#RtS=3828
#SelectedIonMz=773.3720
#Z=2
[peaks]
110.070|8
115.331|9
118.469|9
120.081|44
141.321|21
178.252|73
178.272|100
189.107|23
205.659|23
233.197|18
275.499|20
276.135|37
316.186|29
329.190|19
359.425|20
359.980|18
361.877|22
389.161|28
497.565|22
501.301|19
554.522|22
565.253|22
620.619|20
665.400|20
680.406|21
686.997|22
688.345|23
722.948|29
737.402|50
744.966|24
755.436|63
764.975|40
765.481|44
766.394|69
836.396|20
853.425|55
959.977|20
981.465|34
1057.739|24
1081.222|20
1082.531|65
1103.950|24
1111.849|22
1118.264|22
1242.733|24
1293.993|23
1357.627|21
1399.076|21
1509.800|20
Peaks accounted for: y6 766.394, y7 +S 853.425, y8 +Q 981.465, y9 +T 1082.531, y11 +FQ 1357.627, b5 565.253, y7-17 836.396, immonium F 120.081
Proposed sequence: STFQTQSPPSFYR - highly likely, 90%
Mods: none; Chemical formula: C70H100N18O22; Taxon: Homo sapiens; Neutral mass: 1544.729 Da

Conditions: The specimen is from Homo sapiens. Recorded for this sample: clinical group: acute myeloid leukemia; extract: HLA-bound peptides (immunoprecipitation). Protease digestion: not performed. Peptides were fragmented with HCD.